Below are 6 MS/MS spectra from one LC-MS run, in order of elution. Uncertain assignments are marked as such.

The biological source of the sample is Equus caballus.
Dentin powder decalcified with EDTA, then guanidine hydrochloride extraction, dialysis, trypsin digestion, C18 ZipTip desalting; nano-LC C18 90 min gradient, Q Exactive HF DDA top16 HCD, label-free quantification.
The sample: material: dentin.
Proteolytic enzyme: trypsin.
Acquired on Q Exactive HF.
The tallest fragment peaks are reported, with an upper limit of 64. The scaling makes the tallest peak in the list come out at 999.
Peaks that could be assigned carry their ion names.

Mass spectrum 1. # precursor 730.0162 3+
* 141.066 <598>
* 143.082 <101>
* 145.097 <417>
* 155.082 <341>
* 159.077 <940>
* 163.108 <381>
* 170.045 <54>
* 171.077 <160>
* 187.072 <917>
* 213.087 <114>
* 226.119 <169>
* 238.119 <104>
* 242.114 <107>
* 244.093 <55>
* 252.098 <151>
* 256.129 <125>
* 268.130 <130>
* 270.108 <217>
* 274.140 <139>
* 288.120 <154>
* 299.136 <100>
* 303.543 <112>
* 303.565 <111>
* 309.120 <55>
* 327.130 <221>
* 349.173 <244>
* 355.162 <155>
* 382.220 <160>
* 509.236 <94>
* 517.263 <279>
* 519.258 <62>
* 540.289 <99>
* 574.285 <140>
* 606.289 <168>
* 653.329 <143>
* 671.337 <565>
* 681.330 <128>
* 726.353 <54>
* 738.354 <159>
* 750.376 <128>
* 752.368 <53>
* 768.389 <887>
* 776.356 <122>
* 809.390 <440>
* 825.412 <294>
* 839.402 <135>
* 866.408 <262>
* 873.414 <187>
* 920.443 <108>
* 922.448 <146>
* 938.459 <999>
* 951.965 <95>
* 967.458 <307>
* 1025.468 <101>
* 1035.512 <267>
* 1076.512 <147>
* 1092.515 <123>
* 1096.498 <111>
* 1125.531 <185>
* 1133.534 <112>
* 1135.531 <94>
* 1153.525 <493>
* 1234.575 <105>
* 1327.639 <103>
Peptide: not identified

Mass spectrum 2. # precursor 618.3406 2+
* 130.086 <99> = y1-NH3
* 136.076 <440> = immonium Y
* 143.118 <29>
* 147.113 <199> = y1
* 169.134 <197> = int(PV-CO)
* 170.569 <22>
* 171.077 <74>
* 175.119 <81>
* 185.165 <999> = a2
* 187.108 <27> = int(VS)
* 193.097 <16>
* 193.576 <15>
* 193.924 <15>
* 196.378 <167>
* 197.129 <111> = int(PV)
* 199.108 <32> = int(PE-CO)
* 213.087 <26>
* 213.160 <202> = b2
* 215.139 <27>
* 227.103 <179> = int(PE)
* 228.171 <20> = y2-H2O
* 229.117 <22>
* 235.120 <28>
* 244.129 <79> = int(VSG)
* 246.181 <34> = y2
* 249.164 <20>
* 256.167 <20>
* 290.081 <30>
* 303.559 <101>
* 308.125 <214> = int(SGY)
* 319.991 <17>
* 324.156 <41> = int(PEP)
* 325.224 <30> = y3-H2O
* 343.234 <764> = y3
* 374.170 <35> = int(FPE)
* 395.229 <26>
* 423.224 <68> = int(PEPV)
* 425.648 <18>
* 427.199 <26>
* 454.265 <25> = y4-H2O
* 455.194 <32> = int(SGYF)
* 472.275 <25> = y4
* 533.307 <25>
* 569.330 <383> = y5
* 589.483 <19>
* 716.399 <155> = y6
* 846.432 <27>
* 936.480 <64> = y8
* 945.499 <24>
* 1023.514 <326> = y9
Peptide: LVSGYFPEPVK (0.99)
Modified residues: none; Residues the ladder does not order: L1-V2, G4-Y5

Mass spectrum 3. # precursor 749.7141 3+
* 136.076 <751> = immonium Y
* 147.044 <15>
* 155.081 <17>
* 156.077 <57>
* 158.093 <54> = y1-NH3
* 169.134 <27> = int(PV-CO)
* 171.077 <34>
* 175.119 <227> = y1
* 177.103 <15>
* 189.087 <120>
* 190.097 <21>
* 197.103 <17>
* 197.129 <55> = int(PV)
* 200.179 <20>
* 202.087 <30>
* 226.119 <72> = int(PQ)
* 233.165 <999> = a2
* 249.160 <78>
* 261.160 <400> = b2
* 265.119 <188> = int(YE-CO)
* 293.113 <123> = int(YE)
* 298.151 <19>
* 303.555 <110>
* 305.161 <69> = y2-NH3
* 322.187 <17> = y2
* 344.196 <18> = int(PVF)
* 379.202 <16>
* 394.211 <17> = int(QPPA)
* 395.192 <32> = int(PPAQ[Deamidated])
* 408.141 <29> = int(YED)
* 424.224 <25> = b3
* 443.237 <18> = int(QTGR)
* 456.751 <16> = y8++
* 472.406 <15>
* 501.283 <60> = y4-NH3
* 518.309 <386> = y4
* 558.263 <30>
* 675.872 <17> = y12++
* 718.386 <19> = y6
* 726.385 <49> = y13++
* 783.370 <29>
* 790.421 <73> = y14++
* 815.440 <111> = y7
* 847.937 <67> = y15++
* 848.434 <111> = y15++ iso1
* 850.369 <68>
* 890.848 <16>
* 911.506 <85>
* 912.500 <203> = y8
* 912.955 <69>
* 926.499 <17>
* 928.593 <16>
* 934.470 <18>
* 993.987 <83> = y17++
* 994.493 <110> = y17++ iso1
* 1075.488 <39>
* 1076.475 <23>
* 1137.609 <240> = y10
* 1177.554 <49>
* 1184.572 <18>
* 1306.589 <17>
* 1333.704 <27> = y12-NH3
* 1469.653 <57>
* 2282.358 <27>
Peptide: FLYEDQTGRPQPPAQ[Deamidated]PVFR (0.98)
Modified residues: deamidation on Q15; Organism: Equus caballus; Residues the ladder does not order: F1-L2, G8-R9, P10-Q11, A14-Q15, P16-V17

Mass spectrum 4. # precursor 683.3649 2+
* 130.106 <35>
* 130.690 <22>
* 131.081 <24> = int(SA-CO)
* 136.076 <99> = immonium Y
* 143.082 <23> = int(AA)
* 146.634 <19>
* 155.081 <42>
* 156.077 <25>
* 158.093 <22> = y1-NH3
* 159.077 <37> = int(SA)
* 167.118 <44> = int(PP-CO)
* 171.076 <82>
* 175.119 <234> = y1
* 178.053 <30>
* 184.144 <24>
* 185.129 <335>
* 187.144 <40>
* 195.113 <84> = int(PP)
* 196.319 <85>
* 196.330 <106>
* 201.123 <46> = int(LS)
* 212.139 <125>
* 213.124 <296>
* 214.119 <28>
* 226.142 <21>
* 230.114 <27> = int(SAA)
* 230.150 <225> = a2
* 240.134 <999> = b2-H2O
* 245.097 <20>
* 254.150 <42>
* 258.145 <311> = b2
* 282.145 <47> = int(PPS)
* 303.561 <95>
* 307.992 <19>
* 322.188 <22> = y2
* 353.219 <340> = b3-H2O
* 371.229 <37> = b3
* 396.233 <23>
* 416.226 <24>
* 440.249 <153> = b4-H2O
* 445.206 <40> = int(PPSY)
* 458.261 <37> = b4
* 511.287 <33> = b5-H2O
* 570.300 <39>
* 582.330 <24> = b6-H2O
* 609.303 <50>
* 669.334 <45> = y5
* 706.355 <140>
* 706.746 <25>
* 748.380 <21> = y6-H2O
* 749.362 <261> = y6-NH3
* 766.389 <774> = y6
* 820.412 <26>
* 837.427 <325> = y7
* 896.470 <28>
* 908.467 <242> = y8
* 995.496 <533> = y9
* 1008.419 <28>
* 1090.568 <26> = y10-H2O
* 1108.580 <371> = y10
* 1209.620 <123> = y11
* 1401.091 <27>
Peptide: [Carbamidomethyl]-VTLSAAPPSYFR (0.80)

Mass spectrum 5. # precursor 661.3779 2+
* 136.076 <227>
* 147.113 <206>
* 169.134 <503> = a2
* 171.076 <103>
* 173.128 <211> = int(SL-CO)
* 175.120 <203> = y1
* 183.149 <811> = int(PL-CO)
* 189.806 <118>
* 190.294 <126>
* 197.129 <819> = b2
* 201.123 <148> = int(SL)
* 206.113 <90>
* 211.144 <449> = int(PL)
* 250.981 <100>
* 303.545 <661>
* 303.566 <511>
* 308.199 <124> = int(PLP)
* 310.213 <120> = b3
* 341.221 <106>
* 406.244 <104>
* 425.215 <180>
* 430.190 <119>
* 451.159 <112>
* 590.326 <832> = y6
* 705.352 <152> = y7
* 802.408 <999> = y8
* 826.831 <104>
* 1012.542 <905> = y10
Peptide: VPLPLPN[Deamidated]GASSLR (0.99)
Modified residues: deamidation on N7; Organism: Equus caballus; Residues the ladder does not order: V1-P2, P4-L5, G8-L12

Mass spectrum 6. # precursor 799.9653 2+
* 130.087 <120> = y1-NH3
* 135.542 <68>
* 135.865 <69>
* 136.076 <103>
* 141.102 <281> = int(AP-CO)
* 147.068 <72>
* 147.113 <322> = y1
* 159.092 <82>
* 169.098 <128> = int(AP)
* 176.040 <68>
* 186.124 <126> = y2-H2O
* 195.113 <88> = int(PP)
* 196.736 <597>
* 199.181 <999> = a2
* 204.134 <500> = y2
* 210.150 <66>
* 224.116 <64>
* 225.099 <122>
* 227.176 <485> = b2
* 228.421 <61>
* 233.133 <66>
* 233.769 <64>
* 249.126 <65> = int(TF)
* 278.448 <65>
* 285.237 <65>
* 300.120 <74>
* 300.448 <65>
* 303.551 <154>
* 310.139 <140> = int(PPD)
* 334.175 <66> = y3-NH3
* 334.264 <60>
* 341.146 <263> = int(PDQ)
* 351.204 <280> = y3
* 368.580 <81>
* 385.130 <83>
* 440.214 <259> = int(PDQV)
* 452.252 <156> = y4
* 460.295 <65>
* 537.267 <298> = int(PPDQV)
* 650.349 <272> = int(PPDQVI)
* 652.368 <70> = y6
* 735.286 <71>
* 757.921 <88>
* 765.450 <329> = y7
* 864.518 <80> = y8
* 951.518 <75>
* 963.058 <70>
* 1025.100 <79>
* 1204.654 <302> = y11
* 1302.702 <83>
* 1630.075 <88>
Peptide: IIAPPDQVISLTFGK (0.99)
Modified residues: none; Organism: Equus caballus; Residues the ladder does not order: A3-P4, P5-Q7, S10-L11